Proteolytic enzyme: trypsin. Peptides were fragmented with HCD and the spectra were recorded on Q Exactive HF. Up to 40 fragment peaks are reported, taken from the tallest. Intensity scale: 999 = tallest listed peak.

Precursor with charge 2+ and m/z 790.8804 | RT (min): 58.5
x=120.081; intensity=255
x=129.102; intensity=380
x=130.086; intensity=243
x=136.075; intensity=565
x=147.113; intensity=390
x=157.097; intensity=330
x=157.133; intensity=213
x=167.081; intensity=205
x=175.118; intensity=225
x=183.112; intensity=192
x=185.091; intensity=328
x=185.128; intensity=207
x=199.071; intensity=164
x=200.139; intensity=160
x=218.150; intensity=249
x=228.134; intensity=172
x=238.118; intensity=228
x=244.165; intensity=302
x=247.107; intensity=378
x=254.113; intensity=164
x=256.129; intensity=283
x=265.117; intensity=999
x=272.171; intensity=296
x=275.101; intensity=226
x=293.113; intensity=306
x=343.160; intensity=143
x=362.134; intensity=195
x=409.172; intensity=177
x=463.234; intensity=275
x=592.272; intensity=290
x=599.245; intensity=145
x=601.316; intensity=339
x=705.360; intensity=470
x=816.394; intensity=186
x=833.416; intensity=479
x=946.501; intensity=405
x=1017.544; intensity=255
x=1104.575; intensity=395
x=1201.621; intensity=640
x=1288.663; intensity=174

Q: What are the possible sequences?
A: EYSPSALQLENMAK (confidence 0.99)

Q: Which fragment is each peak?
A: a2 = 265.12; y11 = 1201.62; Imm-Y = 136.08; y7 = 833.42; y6 = 705.36; y8 = 946.50; y10 = 1104.58; y1 = 147.11; y1-H2O = 129.10; y11(2+) = 601.32; SP-CO internal = 157.10; SP internal = 185.09; b2 = 293.11; y5 = 592.27; PSA internal = 256.13; y4 = 463.23; y9 = 1017.54; y2 = 218.15; y1-NH3 = 130.09; PSA-H2O internal = 238.12; b2-H2O = 275.10; AL-CO internal = 157.13; AL internal = 185.13; SP-H2O internal = 167.08; b3-H2O = 362.13; y7-NH3 = 816.39; y12 = 1288.66; y2-H2O = 200.14; SPSA internal = 343.16

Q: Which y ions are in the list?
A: y1, y2, y4, y5, y6, y7, y8, y9, y10, y11 and y12.